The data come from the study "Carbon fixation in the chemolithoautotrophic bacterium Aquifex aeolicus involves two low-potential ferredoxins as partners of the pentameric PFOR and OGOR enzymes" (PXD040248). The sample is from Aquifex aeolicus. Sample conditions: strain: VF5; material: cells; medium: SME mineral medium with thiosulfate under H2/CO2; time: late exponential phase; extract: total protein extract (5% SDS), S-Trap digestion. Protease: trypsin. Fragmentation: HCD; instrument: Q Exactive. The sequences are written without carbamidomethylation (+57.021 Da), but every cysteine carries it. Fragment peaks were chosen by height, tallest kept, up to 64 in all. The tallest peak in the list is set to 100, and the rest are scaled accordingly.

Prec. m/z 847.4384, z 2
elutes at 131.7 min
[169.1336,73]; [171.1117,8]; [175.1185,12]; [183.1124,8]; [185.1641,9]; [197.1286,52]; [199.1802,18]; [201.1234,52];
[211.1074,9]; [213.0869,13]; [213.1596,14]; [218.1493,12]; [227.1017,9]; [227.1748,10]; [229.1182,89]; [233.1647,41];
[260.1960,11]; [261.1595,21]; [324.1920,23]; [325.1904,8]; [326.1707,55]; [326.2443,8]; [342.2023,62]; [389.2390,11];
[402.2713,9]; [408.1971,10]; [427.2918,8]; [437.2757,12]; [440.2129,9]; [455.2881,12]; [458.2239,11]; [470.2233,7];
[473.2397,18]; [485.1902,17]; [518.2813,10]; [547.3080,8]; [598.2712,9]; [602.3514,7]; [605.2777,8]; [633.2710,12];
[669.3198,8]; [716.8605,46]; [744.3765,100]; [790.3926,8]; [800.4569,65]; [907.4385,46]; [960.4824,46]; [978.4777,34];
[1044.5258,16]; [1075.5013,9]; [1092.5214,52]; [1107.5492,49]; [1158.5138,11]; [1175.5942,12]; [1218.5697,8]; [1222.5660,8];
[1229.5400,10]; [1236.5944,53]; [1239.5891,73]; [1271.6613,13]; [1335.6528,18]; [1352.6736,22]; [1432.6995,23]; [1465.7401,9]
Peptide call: EVLLFNAYPEEELK
Certainty: 0.99
Also possible: n/a
Molecular formula: C79H120N16O25 | Monoisotopic mass: 1692.8611 Da | Matched intensity: 50% | Cleavages seen: 10 of 13 | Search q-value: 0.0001 | From protein: Hydrogenase regulation HoxX (hoxX, O67224) | Residues: 206-219 | Stretches of unproven order: E1-V2, P9-E10, L13-K14
Ion assignments:
744.3765 → y6
229.1182 → b2
1239.5891 → y10
342.2023 → b3
1092.5214 → y9
201.1234 → a2
907.4385 → y7
978.4777 → y8
324.1920 → b3-H2O
1352.6736 → y11
1335.6528 → y11-NH3
199.1802 → internal-LL-CO
485.1902 → internal-PEEE
213.1596 → internal-VL
437.2757 → b4-H2O
455.2881 → b4
389.2390 → y3
260.1960 → y2
227.1748 → internal-LL
518.2813 → y4
185.1641 → internal-VL-CO
1075.5013 → y9-NH3
598.2712 → internal-PEEEL
211.1074 → b2-H2O
227.1017 → internal-PE
1222.5660 → y10-NH3
326.2443 → internal-VLL
427.2918 → a4
602.3514 → b5
Probably mixed in: IFPVEFCPTAEALAK (2+), giving y2 218.1493, b2 261.1595, y4 402.2713, y9 960.4824, y10 1107.5492, y11 1236.5944